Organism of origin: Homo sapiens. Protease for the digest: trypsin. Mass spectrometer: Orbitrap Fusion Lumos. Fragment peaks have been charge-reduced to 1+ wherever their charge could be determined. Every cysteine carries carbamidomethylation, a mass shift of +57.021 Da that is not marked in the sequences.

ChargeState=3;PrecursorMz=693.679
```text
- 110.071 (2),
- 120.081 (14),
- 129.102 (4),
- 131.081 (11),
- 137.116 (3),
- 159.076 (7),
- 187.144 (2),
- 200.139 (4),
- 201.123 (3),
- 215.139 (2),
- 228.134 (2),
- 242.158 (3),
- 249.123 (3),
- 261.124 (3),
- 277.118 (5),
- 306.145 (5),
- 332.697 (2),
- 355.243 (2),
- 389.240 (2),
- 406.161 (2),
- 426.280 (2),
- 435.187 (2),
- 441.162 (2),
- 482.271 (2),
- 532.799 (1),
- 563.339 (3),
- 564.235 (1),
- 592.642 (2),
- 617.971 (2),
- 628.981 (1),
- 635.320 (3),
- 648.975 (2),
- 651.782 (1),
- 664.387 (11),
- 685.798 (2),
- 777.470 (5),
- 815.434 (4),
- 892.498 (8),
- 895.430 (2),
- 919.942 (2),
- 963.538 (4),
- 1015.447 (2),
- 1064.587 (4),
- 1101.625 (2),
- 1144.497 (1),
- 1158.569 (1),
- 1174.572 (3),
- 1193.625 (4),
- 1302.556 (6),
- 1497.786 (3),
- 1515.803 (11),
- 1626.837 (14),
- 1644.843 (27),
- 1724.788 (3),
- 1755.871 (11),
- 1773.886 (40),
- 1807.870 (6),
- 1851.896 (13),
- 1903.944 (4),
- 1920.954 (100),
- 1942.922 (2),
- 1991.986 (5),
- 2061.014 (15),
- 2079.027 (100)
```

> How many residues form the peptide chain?
Its length is 19 residues.

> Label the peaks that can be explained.
y2+ at 242.158; y3+ at 355.243; y4+ at 426.280; y5+ at 563.339; y6+ at 664.387; y6++ at 332.697; y7+ at 777.470; y7++ at 389.240; y8+ at 892.498; y9+ at 963.538; y9++ at 482.271; y10+ at 1064.587; y10++ at 532.799; y11+ at 1193.625; y14+ at 1515.803; y15+ at 1644.843; y16+ at 1773.886; y17+ at 1920.954; y18+ at 1991.986; b2+ at 159.076; b3+ at 306.145; b4+ at 435.187; b5+ at 564.235; b9+ at 1015.447; b12+ at 1302.556; b12++ at 651.782; b16+ at 1724.788; y1-H2O+ at 137.116; y14-H2O+ at 1497.786; y15-H2O+ at 1626.837; y16-H2O+ at 1755.871; a2+ at 131.081; p+ at 2079.027; internal IT-CO at 187.144; internal LS at 201.123; internal IT at 215.139; internal FE-CO at 249.123; internal FE at 277.118; internal FEE at 406.161; Imm-H at 110.071; Imm-F at 120.081

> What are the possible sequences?
SAFEEEGK(+8)ETADITHALSK(+8)
How sure: high, 99%

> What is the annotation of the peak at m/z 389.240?
The signal at m/z 389.240 corresponds to y7++, namely the last 7 residues (ITHALSK), charge 2+.